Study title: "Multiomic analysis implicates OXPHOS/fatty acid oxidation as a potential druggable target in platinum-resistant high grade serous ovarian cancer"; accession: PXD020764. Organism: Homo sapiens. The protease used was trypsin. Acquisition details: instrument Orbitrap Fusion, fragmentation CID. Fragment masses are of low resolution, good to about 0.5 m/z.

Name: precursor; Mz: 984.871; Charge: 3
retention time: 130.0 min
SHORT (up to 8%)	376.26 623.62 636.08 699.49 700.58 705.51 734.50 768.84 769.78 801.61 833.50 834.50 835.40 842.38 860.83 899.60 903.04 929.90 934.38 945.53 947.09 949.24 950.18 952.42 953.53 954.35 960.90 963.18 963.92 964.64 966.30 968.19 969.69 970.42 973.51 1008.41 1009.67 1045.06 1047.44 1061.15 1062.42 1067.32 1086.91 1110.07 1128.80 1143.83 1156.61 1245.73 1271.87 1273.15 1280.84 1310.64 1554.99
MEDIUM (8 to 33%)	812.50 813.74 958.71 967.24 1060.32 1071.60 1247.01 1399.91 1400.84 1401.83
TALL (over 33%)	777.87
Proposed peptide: (+229.16)-GEK(+42.01)ILPVFDEPPNPTNVEESLK(+229.16) [99%]
Elemental formula: C128[13C]8H216N28[15N]2O42 | Theoretical neutral mass: 2951.5897 Da | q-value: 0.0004 | From protein: Tropomodulin-3 (TMOD3, Q9NYL9) | Location: 170-191 | Neutral mass: 2951.591 Da
Fragment assignments: {"376.26": "y1", "705.51": "y4", "834.50": "y5", "1245.73": "y9", "777.87": "y12++", "899.60": "y14++", "699.49": "b4", "812.50": "b5", "1399.91": "b10", "903.04": "b14++", "1060.32": "b17++", "835.40": "y5 M+1"}